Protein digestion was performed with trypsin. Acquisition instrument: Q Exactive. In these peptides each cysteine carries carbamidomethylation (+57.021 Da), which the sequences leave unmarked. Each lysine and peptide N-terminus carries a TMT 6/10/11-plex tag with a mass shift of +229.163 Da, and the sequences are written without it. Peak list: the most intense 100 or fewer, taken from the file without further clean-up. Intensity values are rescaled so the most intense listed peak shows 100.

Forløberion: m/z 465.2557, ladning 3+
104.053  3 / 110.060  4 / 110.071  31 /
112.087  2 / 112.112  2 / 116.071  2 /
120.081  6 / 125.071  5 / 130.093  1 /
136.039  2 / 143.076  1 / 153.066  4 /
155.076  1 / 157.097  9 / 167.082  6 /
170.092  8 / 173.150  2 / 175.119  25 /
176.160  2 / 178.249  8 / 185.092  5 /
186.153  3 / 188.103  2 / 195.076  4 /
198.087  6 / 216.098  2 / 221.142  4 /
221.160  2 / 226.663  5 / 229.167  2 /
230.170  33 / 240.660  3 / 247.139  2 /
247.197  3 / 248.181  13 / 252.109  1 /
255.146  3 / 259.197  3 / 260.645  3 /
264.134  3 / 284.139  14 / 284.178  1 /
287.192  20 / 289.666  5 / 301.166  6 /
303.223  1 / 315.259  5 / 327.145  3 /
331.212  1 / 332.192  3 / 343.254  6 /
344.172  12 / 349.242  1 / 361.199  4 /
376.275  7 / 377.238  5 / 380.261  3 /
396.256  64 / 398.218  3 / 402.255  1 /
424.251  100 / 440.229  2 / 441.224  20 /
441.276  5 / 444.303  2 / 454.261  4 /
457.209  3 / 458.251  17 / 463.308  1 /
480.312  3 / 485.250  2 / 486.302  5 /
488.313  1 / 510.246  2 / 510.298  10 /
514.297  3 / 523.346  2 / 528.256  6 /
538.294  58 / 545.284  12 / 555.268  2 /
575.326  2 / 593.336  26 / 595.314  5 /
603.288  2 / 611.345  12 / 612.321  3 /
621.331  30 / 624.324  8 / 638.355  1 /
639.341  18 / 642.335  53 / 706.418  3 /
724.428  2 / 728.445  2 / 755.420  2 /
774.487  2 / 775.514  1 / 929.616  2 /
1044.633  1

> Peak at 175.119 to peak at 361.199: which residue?
Measured gap 186.080 versus residue mass 186.079: a match to tryptophan (W).

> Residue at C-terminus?
It is arginine (R).

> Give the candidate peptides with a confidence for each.
GHNTLPSPWR (prob. 99%)

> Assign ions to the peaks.
424.251 (b_2); 396.256 (a_2); 538.294 (b_3); 642.335 (y_5); 230.170 (tag ion); 110.071 (Imm-H); 621.331 (b_4-H2O); 175.119 (y_1); 287.192 (b_1); 441.224 (y_3-NH3); 639.341 (b_4); 458.251 (y_3); 284.139 (internal PW); 611.345 (a_4); 545.284 (y_4); 344.172 (y_2-NH3); 510.298 (a_3); 157.097 (internal PS-CO); 624.324 (y_5-H2O); 528.256 (y_4-NH3); 198.087 (internal NT-H2O); 167.082 (internal PS-H2O); 185.092 (internal PS); 361.199 (y_2); 259.197 (a_1); 260.645 (b_3-H2O++); 755.420 (y_6); 112.087 (Imm-R-NH3); 188.103 (internal NT-CO); 216.098 (internal NT); 252.109 (internal HN)

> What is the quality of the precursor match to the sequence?
The theoretical m/z is 465.2561, which gives an error of -0.9 ppm.

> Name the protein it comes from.
Glutamine--tRNA ligase (QARS1, P47897), residues 367 to 376.